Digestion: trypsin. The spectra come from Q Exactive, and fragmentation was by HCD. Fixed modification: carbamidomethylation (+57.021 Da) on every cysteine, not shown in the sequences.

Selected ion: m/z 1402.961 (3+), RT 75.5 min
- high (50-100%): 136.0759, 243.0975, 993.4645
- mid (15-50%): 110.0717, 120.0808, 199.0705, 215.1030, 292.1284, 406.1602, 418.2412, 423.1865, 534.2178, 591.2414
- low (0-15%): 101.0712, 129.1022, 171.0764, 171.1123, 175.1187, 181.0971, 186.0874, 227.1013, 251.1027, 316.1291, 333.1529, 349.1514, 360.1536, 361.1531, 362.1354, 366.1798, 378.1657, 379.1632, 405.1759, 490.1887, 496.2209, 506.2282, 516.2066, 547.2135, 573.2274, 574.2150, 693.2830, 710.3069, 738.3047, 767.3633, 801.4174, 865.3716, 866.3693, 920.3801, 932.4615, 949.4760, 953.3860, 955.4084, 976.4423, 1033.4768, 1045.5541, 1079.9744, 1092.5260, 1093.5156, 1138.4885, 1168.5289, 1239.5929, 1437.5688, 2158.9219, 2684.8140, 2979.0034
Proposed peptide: [+26.0157]-TDYQGFQSM[+15.9949]YTFVTSHLPPGFNEYDFVPESFDRDK
Conf.: very low, 30%
Other possibilities: [+26.0157]-TDYQGFQSMYTFVTSH[+15.9949]LPPGFNEYDFVPESFDRDK, very low, 5%
Measured neutral mass: 4205.861 Da
Peak identities under the best match: 101.0712 immonium Q; 110.0717 immonium H; 120.0808 immonium F; 129.1022 y1-H2O+; 136.0759 immonium Y; 186.0874 internal QG; 215.1030 a2+; 227.1013 internal PE; 243.0975 b2+; 292.1284 internal YQ; 333.1529 internal QGF; 349.1514 internal YQG; 378.1657 a3+; 406.1602 b3+; 418.2412 y3+; 496.2209 internal YQGF; 516.2066 b4-H2O+; 534.2178 b4+; 573.2274 b5-H2O+; 574.2150 b5-NH3+; 591.2414 b5+; 738.3047 b6+; 767.3633 y6+; 866.3693 b7+; 953.3860 b8+; 976.4423 y8-NH3+; 993.4645 y8+; 1079.9744 y18++; 1092.5260 y9+; 1239.5929 y10+